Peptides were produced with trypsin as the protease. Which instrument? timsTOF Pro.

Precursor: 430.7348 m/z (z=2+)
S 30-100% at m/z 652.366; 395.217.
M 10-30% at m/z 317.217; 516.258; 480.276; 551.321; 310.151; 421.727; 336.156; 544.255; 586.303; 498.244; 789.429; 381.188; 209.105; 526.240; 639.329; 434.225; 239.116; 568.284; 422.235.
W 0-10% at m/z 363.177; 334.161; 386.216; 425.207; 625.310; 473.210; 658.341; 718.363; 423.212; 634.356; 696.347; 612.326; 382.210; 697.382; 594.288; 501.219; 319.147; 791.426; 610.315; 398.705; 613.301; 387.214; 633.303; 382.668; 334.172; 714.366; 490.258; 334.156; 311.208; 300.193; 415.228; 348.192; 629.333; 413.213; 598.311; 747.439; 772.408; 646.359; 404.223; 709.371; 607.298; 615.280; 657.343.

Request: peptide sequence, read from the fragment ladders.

Converting the precursor at m/z 430.7348 (2+) to neutral mass gives 859.455 Da.

The y-ion series, read from the C-terminus, with a start of 19.018 (water plus a proton):
y(n) 317.217: +298.199 = an unread stretch
y(n) 480.276: +163.059 = Y
y(n) 551.321: +71.045 = A
y(n) 652.366: +101.045 = T
y(n) 789.429: +137.063 = H
The whole peptide (MH+) lies 71.03 above the last y ion, matching A

The b-ion series, read from the N-terminus, with a start of 1.007 (one proton):
b2 209.105: +208.098 = perhaps A + H (order unknown)
b3 310.151: +101.046 = T
b4 381.188: +71.037 = A
b5 544.255: +163.067 = Y
b6 657.343: +113.088 = L/I
b7 714.366: +57.023 = G
The gap from the last b ion to the whole peptide (MH+, less water) is 128.09, which corresponds to K

We match the spectrum to AHTAYLGK, calculated mass 859.455 Da. The masses do not tell L from I, so that choice is not read from the ladders.

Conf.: firm
Peaks accounted for:
b2	209.11
HT internal	239.12
y3-NH3	300.19
b3	310.15
y3	317.22
TAY internal	336.16
AYL internal	348.19
b4-H2O	363.18
b4	381.19
y7-H2O²⁺	386.22
y7²⁺	395.22
precursor-H2O²⁺	421.73
y4	480.28
a5	516.26
b5-H2O	526.24
b5	544.26
y5	551.32
y6-H2O	634.36
b6-H2O	639.33
y6	652.37
b6	657.34
b7-H2O	696.35
b7	714.37
y7-NH3	772.41
y7	789.43